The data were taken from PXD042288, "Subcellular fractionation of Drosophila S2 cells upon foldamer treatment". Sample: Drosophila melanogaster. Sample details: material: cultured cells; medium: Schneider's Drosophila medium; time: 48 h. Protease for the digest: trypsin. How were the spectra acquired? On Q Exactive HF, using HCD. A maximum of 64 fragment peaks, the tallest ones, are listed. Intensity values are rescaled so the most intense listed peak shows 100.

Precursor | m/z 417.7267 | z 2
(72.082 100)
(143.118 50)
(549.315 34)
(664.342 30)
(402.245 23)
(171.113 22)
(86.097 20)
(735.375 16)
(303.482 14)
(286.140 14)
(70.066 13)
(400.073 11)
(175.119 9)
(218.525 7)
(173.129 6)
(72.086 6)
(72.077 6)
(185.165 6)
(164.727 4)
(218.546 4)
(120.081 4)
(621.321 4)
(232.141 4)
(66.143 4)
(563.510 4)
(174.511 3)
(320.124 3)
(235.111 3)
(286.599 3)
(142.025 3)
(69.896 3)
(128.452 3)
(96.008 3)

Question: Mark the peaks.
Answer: 175.12 = y(1) +R | 232.14 = y(2) +G | 402.25 = y(4) +GL | 549.32 = y(5) +F | 664.34 = y(6) +D | 735.38 = y(7) +A | 171.11 = b(2) +VA | 286.14 = b(3) +D | 143.12 = a(2) | 320.12 = int. DFG | 72.08 = immonium V | 86.10 = immonium L/I | 120.08 = immonium F

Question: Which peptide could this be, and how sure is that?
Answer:
1) VADFGLGR, 99%

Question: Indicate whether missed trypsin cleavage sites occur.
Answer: Count: 0.

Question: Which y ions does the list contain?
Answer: y1, y2, y4, y5, y6 and y7.

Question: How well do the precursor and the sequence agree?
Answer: Calculated m/z: 417.7271; error: -0.8 ppm.

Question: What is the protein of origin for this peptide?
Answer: Cyclin-dependent kinase 1 (Cdk1, P23572), residues 144 to 151.